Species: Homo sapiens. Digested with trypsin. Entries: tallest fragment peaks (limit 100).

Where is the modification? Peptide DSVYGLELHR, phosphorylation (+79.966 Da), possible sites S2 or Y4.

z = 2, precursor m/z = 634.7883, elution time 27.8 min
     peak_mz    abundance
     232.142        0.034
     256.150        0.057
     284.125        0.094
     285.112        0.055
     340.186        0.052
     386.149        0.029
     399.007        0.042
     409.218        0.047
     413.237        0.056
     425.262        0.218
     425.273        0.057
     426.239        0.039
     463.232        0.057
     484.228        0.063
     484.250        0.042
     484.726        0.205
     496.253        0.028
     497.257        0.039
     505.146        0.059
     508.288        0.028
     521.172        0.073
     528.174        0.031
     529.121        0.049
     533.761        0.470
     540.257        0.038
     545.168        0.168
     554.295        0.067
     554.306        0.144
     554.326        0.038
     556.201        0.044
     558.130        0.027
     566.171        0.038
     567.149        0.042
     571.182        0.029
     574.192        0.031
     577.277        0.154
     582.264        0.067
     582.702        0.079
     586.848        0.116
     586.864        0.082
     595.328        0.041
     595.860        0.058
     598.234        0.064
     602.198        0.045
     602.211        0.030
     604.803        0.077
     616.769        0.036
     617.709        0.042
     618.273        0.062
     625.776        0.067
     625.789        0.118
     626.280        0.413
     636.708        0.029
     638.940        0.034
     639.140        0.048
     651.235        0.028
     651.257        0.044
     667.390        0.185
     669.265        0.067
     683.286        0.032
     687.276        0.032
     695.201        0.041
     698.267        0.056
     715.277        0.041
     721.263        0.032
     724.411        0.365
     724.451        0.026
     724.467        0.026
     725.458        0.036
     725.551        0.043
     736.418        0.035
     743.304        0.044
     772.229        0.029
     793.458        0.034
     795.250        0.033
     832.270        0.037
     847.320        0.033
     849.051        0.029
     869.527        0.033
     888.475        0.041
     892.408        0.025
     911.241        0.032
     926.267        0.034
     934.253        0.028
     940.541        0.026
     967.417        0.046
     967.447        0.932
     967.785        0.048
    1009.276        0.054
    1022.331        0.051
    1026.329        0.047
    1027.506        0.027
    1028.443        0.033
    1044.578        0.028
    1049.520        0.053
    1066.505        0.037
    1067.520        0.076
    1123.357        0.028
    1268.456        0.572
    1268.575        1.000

DSVY[+79.9663]GLELHR, modified at Y4. Ion evidence (y7(2+) at 484.228, y8(2+) at 533.761 and y7 at 967.447) fits Y4, not S2.

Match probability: 99%
Fragment matches:
mz,ion
425.262,y3
554.306,y4
667.390,y5
724.411,y6
967.447,y7
484.228,y7(2+)
1066.505,y8
533.761,y8(2+)
577.277,y9(2+)
545.168,b4
602.198,b5
715.277,b6
284.125,b3-H2O
574.192,a5
687.276,a6
625.776,parent-H2O(2+)
626.280,parent-NH3(2+)
1268.575,parent